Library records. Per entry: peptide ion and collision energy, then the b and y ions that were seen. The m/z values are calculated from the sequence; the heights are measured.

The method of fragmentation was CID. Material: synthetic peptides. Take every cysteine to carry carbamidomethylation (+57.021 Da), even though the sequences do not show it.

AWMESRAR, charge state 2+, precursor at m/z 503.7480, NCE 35
• 175.1190 → 226 <y1+>;
• 245.1482 → 354 <y4++>;
• 246.1561 → 201 <y2+>;
• 258.1237 → 999 <b2+>;
• 309.6695 → 96 <y5++>;
• 375.1898 → 380 <y6++>;
• 381.1736 → 22 <b6++>;
• 389.1642 → 125 <b3+>;
• 402.2572 → 172 <y3+>;
• 468.2294 → 390 <y7++>;
• 489.2892 → 571 <y4+>;
• 518.2068 → 77 <b4+>;
• 618.3318 → 190 <y5+>;
• 749.3723 → 497 <y6+>;
• 761.3399 → 230 <b6+>;
• 832.3770 → 400 <b7+>

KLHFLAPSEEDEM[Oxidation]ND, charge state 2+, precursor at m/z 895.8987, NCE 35
• 379.2452 → 47 <b3+>;
• 395.1231 → 45 <y3+>;
• 404.2474 → 1 <b7++>;
• 512.2847 → 6 <b9++>;
• 524.1657 → 22 <y4+>;
• 526.3137 → 62 <b4+>;
• 634.3195 → 41 <b11++>;
• 639.1926 → 348 <y5+>;
• 639.3977 → 348 <b5+>;
• 698.8408 → 63 <b12++>;
• 710.4348 → 958 <b6+>;
• 768.2352 → 25 <y6+>;
• 772.3585 → 259 <b13++>;
• 775.3092 → 8 <y13++>;
• 807.4875 → 40 <b7+>;
• 829.3799 → 257 <b14++>;
• 831.8513 → 15 <y14++>;
• 897.2778 → 1 <y7+>;
• 984.3099 → 20 <y8+>;
• 1023.5622 → 122 <b9+>;
• 1081.3627 → 999 <y9+>;
• 1152.3998 → 518 <y10+>;
• 1152.6047 → 518 <b10+>;
• 1265.4838 → 73 <y11+>;
• 1267.6317 → 218 <b11+>;
• 1396.6743 → 156 <b12+>;
• 1412.5522 → 82 <y12+>;
• 1543.7097 → 22 <b13+>;
• 1549.6111 → 73 <y13+>;
• 1662.6952 → 4 <y14+>

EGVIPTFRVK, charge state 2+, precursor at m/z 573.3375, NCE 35
• 187.0713 → 41 <b2+>;
• 246.1812 → 4 <y2+>;
• 286.1397 → 226 <b3+>;
• 325.7029 → 3 <y5++>;
• 374.2292 → 76 <y6++>;
• 399.2238 → 55 <b4+>;
• 402.2823 → 13 <y3+>;
• 430.7713 → 114 <y7++>;
• 450.7505 → 2 <b8++>;
• 480.3055 → 14 <y8++>;
• 496.2766 → 4 <b5+>;
• 500.2847 → 2 <b9++>;
• 508.8162 → 73 <y9++>;
• 549.3508 → 12 <y4+>;
• 597.3243 → 1 <b6+>;
• 650.3984 → 25 <y5+>;
• 744.3926 → 3 <b7+>;
• 747.4512 → 999 <y6+>;
• 860.5353 → 69 <y7+>;
• 900.4938 → 11 <b8+>;
• 959.6036 → 2 <y8+>;
• 999.5622 → 19 <b9+>;
• 1016.6251 → 3 <y9+>

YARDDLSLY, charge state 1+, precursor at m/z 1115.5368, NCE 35
• 382.1973 → 1 <y3+>;
• 391.2088 → 68 <b3+>;
• 495.2813 → 1 <y4+>;
• 506.2358 → 218 <b4+>;
• 610.3083 → 3 <y5+>;
• 621.2627 → 999 <b5+>;
• 725.3352 → 9 <y6+>;
• 734.3468 → 138 <b6+>;
• 821.3788 → 137 <b7+>;
• 881.4363 → 93 <y7+>;
• 934.4629 → 402 <b8+>;
• 952.4734 → 591 <y8+>

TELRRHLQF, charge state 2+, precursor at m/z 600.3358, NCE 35
• 231.0975 → 21 <b2+>;
• 294.1448 → 14 <y2+>;
• 328.6956 → 5 <b5++>;
• 344.1816 → 5 <b3+>;
• 397.2250 → 24 <b6++>;
• 407.2289 → 12 <y3+>;
• 428.7487 → 15 <y6++>;
• 453.7670 → 59 <b7++>;
• 485.2907 → 999 <y7++>;
• 500.2827 → 57 <b4+>;
• 517.7963 → 205 <b8++>;
• 544.2878 → 60 <y4+>;
• 549.8120 → 18 <y8++>;
• 656.3839 → 35 <b5+>;
• 700.3889 → 35 <y5+>;
• 793.4427 → 5 <b6+>;
• 856.4901 → 1 <y6+>

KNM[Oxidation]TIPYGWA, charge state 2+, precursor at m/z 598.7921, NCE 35
• 243.1452 → 44 <b2+>;
• 276.1343 → 30 <y2+>;
• 333.1557 → 76 <y3+>;
• 351.1862 → 3 <b6++>;
• 390.1806 → 21 <b3+>;
• 461.2286 → 16 <b8++>;
• 491.2282 → 27 <b4+>;
• 496.2191 → 56 <y4+>;
• 554.2682 → 999 <b9++>;
• 593.2719 → 198 <y5+>;
• 604.3123 → 290 <b5+>;
• 701.3651 → 12 <b6+>;
• 706.3559 → 27 <y6+>;
• 807.4036 → 11 <y7+>;
• 864.4284 → 90 <b7+>;
• 921.4499 → 70 <b8+>;
• 954.4390 → 7 <y8+>;
• 1068.4819 → 18 <y9+>;
• 1107.5292 → 3 <b9+>

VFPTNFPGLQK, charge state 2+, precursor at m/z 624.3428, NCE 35
• 247.1441 → 22 <b2+>;
• 275.1714 → 3 <y2+>;
• 344.1969 → 1 <b3+>;
• 388.2554 → 2 <y3+>;
• 445.2445 → 5 <b4+>;
• 445.2769 → 5 <y4+>;
• 452.7480 → 1 <y8++>;
• 501.2744 → 999 <y9++>;
• 542.3297 → 32 <y5+>;
• 559.2875 → 61 <b5+>;
• 574.8086 → 24 <y10++>;
• 689.3981 → 24 <y6+>;
• 706.3559 → 19 <b6+>;
• 803.4086 → 15 <b7+>;
• 803.4410 → 15 <y7+>;
• 860.4301 → 1 <b8+>;
• 904.4887 → 6 <y8+>;
• 973.5142 → 9 <b9+>;
• 1001.5414 → 138 <y9+>;
• 1101.5728 → 22 <b10+>;
• 1148.6099 → 1 <y10+>